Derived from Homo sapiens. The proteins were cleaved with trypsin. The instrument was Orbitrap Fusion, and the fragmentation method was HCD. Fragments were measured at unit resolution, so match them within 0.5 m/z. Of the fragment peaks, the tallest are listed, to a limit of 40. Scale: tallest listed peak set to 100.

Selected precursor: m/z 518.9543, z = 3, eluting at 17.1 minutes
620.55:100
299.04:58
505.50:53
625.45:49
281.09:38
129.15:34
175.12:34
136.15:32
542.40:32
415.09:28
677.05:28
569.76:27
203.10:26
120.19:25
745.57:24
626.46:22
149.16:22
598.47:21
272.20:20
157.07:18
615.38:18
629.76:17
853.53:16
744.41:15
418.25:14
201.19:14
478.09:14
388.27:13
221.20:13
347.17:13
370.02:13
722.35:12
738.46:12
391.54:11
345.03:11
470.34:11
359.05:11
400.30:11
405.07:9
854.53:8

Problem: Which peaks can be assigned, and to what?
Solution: 175.12 (y1), 203.10 (b2), 272.20 (y2), 370.02 (y6²⁺), 400.30 (y3), 418.25 (y7-H2O²⁺), 505.50 (y9²⁺), 620.55 (y11²⁺), 625.45 (y5), 626.46 (y5 13C), 677.05 (y12²⁺), 738.46 (y6), 853.53 (y7), 854.53 (y7 13C)

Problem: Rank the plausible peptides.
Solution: SDITEGVDIPKKPR (0.99)

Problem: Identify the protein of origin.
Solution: Integrator complex subunit 12 (INTS12, Q96CB8), residues 106 to 119.

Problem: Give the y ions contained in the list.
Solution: y1, y2, y3, y5, y6, y7, y9, y11 and y12.

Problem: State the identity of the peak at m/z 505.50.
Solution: m/z 505.50 is due to y9²⁺, that is, the last 9 residues (GVDIPKKPR), charge 2+.

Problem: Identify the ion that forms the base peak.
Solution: The peak at m/z 620.55 is assigned to y11²⁺, which represents the last 11 residues (TEGVDIPKKPR), charge 2+.